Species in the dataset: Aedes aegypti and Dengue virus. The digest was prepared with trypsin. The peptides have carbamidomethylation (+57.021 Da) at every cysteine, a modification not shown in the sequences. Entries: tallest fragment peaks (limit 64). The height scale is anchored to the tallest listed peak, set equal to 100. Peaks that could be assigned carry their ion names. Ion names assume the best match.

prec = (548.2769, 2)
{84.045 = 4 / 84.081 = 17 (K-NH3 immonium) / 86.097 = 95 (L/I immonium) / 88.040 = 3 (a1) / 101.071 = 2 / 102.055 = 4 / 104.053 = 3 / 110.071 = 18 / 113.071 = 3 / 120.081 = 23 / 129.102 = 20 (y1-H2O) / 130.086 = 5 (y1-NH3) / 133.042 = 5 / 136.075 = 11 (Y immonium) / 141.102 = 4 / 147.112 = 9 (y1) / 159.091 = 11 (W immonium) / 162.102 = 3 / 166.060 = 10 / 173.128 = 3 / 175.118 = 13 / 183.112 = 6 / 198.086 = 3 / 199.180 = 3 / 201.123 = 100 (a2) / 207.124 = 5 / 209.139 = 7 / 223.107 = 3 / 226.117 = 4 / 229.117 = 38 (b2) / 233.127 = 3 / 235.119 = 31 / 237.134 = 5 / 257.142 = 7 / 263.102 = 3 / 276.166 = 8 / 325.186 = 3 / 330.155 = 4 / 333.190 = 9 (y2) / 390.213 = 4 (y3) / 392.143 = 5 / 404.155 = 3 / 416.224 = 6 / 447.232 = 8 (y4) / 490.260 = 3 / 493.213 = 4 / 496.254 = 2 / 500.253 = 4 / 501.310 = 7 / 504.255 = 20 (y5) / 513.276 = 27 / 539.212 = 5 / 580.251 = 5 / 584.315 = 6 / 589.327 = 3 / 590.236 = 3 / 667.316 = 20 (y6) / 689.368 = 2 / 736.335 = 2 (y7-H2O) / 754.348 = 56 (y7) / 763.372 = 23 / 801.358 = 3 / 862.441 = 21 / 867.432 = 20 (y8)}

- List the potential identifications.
  DLISYGGGWK 0.99

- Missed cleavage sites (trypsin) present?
  None.